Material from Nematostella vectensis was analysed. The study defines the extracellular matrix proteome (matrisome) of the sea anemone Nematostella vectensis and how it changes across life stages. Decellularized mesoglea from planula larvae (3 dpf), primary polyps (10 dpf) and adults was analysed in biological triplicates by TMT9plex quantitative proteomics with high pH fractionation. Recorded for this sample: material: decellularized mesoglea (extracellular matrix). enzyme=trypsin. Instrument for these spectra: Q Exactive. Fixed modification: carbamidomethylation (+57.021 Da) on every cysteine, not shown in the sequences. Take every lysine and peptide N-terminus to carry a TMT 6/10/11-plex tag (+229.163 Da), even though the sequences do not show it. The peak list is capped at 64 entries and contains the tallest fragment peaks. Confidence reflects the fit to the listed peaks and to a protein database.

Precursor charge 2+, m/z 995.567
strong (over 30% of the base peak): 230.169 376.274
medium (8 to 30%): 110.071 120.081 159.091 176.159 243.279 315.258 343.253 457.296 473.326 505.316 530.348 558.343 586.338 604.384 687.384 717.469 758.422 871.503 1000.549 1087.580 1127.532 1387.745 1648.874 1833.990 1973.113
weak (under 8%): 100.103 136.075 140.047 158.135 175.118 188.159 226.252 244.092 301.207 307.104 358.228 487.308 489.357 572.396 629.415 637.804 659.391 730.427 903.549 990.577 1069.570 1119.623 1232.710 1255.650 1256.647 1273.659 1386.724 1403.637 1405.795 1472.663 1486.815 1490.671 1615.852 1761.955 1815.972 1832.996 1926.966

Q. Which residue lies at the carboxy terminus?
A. Lysine (K)

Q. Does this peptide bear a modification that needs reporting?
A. No, none to report.

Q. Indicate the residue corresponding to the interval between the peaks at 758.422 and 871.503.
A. That is a gap of 113.081, so it matches leucine or isoleucine (L/I) (residue mass 113.084).

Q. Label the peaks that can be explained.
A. y1 +K at 376.274, y2 +E at 505.316, y3 +V at 604.384, y4 +I at 717.469, y5 +W at 903.549, y6 +S at 990.577, y7 +E at 1119.623, y8 +I at 1232.710, b1 +I at 343.253, b2 +N at 457.296, b3 +E at 586.338, b4 +T at 687.384, b5 +A at 758.422, b6 +I at 871.503, b7 +E at 1000.549, b8 +S at 1087.580, b9 +W at 1273.659, y2-H2O at 487.308, b8-H2O at 1069.570, b9-H2O at 1255.650, a1 at 315.258, a3 at 558.343, a4 at 659.391, a5 at 730.427, int NE at 244.092, Imm-W at 159.091, whole tag at 230.169

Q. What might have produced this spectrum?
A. INETAIESWIVEK - firm

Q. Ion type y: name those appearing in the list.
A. y1, y2, y3, y4, y5, y6, y7 and y8.

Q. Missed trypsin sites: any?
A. None.

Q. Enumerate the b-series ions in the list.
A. b1, b2, b3, b4, b5, b6, b7, b8 and b9.

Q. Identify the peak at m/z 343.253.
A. The peak at m/z 343.253 is the ion b1, which here means the first residue (I), charge 1+.